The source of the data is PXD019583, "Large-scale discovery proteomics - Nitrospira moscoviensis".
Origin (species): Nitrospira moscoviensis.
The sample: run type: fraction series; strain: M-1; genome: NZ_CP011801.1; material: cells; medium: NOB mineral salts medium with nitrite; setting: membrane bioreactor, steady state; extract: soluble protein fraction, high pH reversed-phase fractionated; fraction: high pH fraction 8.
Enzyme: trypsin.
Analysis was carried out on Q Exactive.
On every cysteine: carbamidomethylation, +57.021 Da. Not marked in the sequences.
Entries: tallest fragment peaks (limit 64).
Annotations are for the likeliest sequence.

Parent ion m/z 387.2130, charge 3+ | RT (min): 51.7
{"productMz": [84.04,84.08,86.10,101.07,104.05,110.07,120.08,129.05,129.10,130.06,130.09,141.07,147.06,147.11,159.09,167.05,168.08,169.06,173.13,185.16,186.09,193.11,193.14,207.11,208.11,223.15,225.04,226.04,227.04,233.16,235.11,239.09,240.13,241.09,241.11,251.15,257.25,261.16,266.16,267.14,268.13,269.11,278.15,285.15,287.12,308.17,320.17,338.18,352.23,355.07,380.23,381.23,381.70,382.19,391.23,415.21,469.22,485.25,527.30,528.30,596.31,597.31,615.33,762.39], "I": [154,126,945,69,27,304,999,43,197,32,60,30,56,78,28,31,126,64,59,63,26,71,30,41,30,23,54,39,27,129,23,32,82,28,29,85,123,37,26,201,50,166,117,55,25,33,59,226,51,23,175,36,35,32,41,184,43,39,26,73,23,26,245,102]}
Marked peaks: y1 (147.11) | y2 (278.15) | y3 (415.21) | y3(2+) (208.11) | y4 (528.30) | y5 (615.33) | y5(2+) (308.17) | y6 (762.39) | y6(2+) (381.70) | b2 (186.09) | b3 (285.15) | y1-18 (129.10) | y1-17 (130.09) | y5-18 (597.31) | b2-18 (168.08) | b2-17 (169.06) | b3-18 (267.14) | b3-17 (268.13) | b4-18 (380.23) | b5-18 (527.30) | a1 (101.07) | internal FS-28 (207.11) | internal LH-28 (223.15) | internal LF-28 (233.16) | internal FS (235.11) | internal HM-28 (241.11) | internal LH (251.15) | internal LF (261.16) | internal HM (269.11) | internal SLH-18 (320.17) | internal SLH (338.18) | internal LHM (382.19) | internal SLHM (469.22) | internal FSLH (485.25) | imm Q-17 (84.04) | imm K-17 (84.08) | imm L/I (86.10) | imm M (104.05) | imm H (110.07) | imm F (120.08)
Possible sequences:
1. QGVLFSLHMK | 99%
PTMs: none; Calculated mass: 1158.6219 Da; Explained intensity: 84%; Bond coverage: 8 of 9; From protein: Isocitrate dehydrogenase [NADP] (idh, A0A0K2G8E9); Residues: 247-256; Organism: Nitrospira moscoviensis; Neutral mass: 1158.617 Da; Order not fixed by the main ion series: Q1-G2